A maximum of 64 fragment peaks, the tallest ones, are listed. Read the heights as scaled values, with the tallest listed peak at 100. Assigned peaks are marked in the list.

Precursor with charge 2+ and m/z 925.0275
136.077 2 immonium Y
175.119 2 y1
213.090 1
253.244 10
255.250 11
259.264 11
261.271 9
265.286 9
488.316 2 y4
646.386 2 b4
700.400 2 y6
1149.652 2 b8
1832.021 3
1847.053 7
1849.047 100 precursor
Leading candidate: [TMTpro]-GNAVYNLLPDIISR
Probability correct: 90%
Mods: a TMTpro tag on the N-terminus
Monoisotopic mass: 1848.0430 Da
Bond coverage: 4 of 13
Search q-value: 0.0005
From protein: Condensin complex subunit 1 (Ncapd2, A0A9J7GFE8)
Protein positions: 1150-1163
Precursor neutral mass: 1848.040 Da

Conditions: Biological source: Cricetulus griseus. Sample details: run type: fraction series; strain: CHO-K1 GS; material: cells; extract: tryptic peptides, high pH reversed-phase fraction; fraction: fraction 4. The sample was digested using trypsin. These spectra were measured on timsTOF Pro.